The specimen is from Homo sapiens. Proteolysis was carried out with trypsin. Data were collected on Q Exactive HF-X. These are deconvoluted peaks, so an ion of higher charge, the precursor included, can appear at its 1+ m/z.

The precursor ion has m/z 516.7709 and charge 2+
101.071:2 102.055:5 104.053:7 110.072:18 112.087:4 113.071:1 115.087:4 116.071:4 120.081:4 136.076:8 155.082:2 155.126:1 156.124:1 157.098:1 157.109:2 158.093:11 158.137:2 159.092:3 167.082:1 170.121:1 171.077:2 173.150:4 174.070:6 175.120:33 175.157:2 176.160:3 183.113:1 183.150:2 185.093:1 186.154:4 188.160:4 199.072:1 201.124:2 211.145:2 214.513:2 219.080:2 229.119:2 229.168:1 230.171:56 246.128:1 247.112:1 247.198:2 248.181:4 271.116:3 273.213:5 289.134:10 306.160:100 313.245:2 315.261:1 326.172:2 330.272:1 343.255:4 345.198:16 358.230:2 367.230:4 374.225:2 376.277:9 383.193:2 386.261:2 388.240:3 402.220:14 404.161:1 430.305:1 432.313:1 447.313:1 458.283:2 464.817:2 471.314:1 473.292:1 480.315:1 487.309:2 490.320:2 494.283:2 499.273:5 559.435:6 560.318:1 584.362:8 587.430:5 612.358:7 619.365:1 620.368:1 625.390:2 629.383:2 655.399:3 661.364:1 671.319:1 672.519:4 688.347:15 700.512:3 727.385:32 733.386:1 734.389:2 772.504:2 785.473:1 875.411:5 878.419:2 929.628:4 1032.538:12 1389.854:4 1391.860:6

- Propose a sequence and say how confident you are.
  [TMT6plex]-DGPLDMR
Est. probability: 0.95

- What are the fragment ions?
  [(104.05, "imm M"), (112.09, "imm R-NH3"), (155.08, "internal-GP"), (157.11, "y1-H2O"), (158.09, "y1-NH3"), (175.12, "y1"), (183.15, "internal-PL-CO"), (201.12, "internal-LD-CO"), (211.15, "internal-PL"), (229.12, "internal-LD"), (230.17, "whole tag"), (289.13, "y2-NH3"), (306.16, "y2"), (326.17, "internal-PLD"), (345.20, "b1"), (374.23, "a2"), (383.19, "internal-GPLD"), (402.22, "b2"), (404.16, "y3-NH3"), (499.27, "b3"), (584.36, "a4"), (612.36, "b4"), (671.32, "y6-NH3"), (688.35, "y6"), (727.39, "b5"), (1032.54, "prec")]

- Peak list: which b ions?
  b1, b2, b3, b4 and b5.

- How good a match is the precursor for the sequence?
  Computed m/z 516.7709, giving 0.0 ppm error.